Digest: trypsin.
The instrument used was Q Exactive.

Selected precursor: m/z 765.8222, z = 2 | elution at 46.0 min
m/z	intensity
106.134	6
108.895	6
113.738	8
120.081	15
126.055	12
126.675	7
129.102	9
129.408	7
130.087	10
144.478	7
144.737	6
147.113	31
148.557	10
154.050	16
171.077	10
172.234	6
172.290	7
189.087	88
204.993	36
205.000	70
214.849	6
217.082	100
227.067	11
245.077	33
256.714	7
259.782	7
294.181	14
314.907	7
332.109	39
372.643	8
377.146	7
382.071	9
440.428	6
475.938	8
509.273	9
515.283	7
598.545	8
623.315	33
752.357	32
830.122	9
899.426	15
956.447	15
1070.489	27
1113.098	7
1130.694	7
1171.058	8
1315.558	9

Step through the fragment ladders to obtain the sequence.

The neutral mass is 1529.630 Da for the 2+ precursor at m/z 765.8222.

The y-ion series, read from the C-terminus, with a start of 19.018 (water plus a proton):
y1 147.113: +128.095 = K
y2 294.181: +147.068 = F
y4 509.273: +215.092 = a gap consistent with N + T, or Q + S
y5 623.315: +114.042 = N
y6 752.357: +129.042 = E
y7 899.426: +147.069 = F
y8 956.447: +57.021 = G
y9 1070.489: +114.042 = N
Final y -> MH+: 460.15 = a gap of unknown composition

b series | from N-terminus | start H+ (1.007):
b2 217.082: +216.075 = a gap consistent with D + T, or E + S
b3 332.109: +115.027 = D

Across the two ladders, b 332.109 to the complement of y 1070.489: 129.05 = E

Combined: {216.075}DENGFEN{215.092}FK. These steps give only the mass of each gap.

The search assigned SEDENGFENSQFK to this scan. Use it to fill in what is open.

216.075 = SE (calculated 216.075)
215.092 = SQ (calculated 215.091)
Calculated mass 1529.627 Da; observed 1529.630 Da.

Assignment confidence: almost certain, 99%
Labelled peaks: 147.113 = y1 | 294.181 = y2 | 509.273 = y4 | 623.315 = y5 | 752.357 = y6 | 899.426 = y7 | 956.447 = y8 | 1070.489 = y9 | 217.082 = b2 | 332.109 = b3 | 129.102 = y1-H2O | 130.087 = y1-NH3 | 189.087 = a2 | 227.067 = internal ED-H2O | 245.077 = internal ED | 120.081 = imm F